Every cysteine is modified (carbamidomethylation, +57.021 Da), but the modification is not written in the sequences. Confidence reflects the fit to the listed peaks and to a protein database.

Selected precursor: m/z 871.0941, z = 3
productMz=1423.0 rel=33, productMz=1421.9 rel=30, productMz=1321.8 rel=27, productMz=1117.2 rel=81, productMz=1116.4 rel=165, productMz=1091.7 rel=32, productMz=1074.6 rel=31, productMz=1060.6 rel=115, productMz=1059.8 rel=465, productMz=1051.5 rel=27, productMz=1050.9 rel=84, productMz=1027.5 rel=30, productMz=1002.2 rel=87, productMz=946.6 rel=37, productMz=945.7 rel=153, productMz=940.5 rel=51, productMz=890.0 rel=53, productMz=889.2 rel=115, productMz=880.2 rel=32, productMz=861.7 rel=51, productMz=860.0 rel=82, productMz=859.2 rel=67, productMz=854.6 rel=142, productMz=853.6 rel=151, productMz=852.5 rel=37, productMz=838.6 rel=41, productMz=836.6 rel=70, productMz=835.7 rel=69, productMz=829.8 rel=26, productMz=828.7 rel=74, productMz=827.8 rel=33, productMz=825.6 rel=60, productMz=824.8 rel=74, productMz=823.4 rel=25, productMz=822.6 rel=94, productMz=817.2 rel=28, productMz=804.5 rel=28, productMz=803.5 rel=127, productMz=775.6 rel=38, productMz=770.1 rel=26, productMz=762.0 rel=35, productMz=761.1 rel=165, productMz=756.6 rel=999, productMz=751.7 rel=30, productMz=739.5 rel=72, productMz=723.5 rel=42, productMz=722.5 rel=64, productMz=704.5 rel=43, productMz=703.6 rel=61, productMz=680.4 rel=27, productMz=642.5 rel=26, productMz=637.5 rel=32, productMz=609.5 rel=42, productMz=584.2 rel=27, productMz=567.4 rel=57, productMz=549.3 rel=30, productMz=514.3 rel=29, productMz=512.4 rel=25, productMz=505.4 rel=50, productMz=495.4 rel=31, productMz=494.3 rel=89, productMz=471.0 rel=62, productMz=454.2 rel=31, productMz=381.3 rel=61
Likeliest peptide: [+26.0157]-RGMMTTVHSYTNDQQILDLPHK [80%]; else other [20%]
Observed mass: 2610.260 Da
Interpreted peaks:
productMz=1423.0 rel=33 annotation=y(12) 13C, productMz=1421.9 rel=30 annotation=y(12), productMz=1321.8 rel=27 annotation=?, productMz=1117.2 rel=81 annotation=?, productMz=1116.4 rel=165 annotation=b(19)++, productMz=1091.7 rel=32 annotation=y(9), productMz=1074.6 rel=31 annotation=y(9)-NH3, productMz=1060.6 rel=115 annotation=?, productMz=1059.8 rel=465 annotation=b(18)++, productMz=1051.5 rel=27 annotation=?, productMz=1050.9 rel=84 annotation=?, productMz=1027.5 rel=30 annotation=b(9), productMz=1002.2 rel=87 annotation=b(17)++, productMz=946.6 rel=37 annotation=?, productMz=945.7 rel=153 annotation=?, productMz=940.5 rel=51 annotation=b(8), productMz=890.0 rel=53 annotation=?, productMz=889.2 rel=115 annotation=b(15)++, productMz=880.2 rel=32 annotation=?, productMz=861.7 rel=51 annotation=?, productMz=860.0 rel=82 annotation=?, productMz=859.2 rel=67 annotation=?, productMz=854.6 rel=142 annotation=?, productMz=853.6 rel=151 annotation=?, productMz=852.5 rel=37 annotation=?, productMz=838.6 rel=41 annotation=?, productMz=836.6 rel=70 annotation=y(14)++, productMz=835.7 rel=69 annotation=y(7), productMz=829.8 rel=26 annotation=?, productMz=828.7 rel=74 annotation=?, productMz=827.8 rel=33 annotation=?, productMz=825.6 rel=60 annotation=?, productMz=824.8 rel=74 annotation=?, productMz=823.4 rel=25 annotation=?, productMz=822.6 rel=94 annotation=b(21)+++, productMz=817.2 rel=28 annotation=?, productMz=804.5 rel=28 annotation=b(7) 13C, productMz=803.5 rel=127 annotation=b(7), productMz=775.6 rel=38 annotation=?, productMz=770.1 rel=26 annotation=?, productMz=762.0 rel=35 annotation=?, productMz=761.1 rel=165 annotation=b(13)++, productMz=756.6 rel=999 annotation=?, productMz=751.7 rel=30 annotation=?, productMz=739.5 rel=72 annotation=?, productMz=723.5 rel=42 annotation=?, productMz=722.5 rel=64 annotation=y(6), productMz=704.5 rel=43 annotation=?, productMz=703.6 rel=61 annotation=?, productMz=680.4 rel=27 annotation=?, productMz=642.5 rel=26 annotation=?, productMz=637.5 rel=32 annotation=?, productMz=609.5 rel=42 annotation=y(5), productMz=584.2 rel=27 annotation=?, productMz=567.4 rel=57 annotation=?, productMz=549.3 rel=30 annotation=?, productMz=514.3 rel=29 annotation=?, productMz=512.4 rel=25 annotation=?, productMz=505.4 rel=50 annotation=?, productMz=495.4 rel=31 annotation=y(4) 13C, productMz=494.3 rel=89 annotation=y(4), productMz=471.0 rel=62 annotation=?, productMz=454.2 rel=31 annotation=?, productMz=381.3 rel=61 annotation=y(3)

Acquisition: The material is from Bacillus subtilis subsp. subtilis str. 168. Sample conditions: strain: 168 trp+; material: cells (intracellular proteins); extract: Lys-C digest; method: LTQ Orbitrap Elite, CID. Ions fragmented via CID. Low-resolution MS/MS; allow 0.5 m/z on fragment masses.